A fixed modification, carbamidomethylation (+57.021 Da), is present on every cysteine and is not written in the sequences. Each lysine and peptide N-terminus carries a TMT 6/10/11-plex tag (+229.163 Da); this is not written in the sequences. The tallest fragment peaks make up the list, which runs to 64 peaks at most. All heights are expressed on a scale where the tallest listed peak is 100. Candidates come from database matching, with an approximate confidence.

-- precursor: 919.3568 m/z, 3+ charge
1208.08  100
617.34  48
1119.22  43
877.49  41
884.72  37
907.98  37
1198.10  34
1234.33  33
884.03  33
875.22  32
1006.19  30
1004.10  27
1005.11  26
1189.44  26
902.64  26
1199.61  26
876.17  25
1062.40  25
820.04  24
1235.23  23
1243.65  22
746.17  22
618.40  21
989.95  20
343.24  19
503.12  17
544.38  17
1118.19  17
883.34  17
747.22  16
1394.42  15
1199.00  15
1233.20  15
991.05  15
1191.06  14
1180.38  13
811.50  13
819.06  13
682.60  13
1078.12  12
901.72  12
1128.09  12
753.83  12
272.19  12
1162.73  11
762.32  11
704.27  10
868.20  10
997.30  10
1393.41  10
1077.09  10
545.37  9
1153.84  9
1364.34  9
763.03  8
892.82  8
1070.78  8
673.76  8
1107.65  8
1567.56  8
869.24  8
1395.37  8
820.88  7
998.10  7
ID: WQCDGQNDCGDNSDEENCAPR (0.99)
Mods: only the fixed ones | Molecular formula: C103[13C]4H159N34[15N]O45S3 | Monoisotopic mass: 2755.0496 Da | Error: -0.4 ppm | Matched intensity: 32% | Bond coverage: 13 of 20 | Protein: Low-density lipoprotein receptor-related protein 2 (LRP2, P98164)
Peak assignments: 272.19 y2, 343.24 y3, 503.12 y4, 617.34 y5, 618.40 y5 13C, 682.60 y12^2+, 704.27 b3, 746.17 y6, 762.32 y13^2+, 819.06 b4, 820.04 y14^2+, 875.22 y7, 884.03 b13^2+, 1006.19 b15^2+, 1070.78 b16^2+, 1077.09 y9, 1118.19 b7 or b17-H2O^2+, 1198.10 b18-H2O^2+, 1233.20 b8, 1393.41 b9

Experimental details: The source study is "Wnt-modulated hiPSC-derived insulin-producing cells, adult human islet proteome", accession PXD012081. The biological material was derived from Homo sapiens. Cells and islets lysed, FASP digestion, TMT 11-plex labelling, offline basic pH reversed-phase fractionation into 12 fractions; nanoLC (Accucore C18, 2.5 h gradient) on Orbitrap Fusion with multi-notch SPS-MS3 quantification. Sample conditions: run type: fraction series; material: hiPSC-derived pancreatic endocrine cells and adult pancreatic islets (mixed in TMT pool); extract: basic pH reversed-phase peptide fraction. Digestion of the proteins employed trypsin. Tandem mass spectra were obtained on Orbitrap Fusion by means of CID fragmentation. Expect fragment mass errors of up to 0.5 m/z.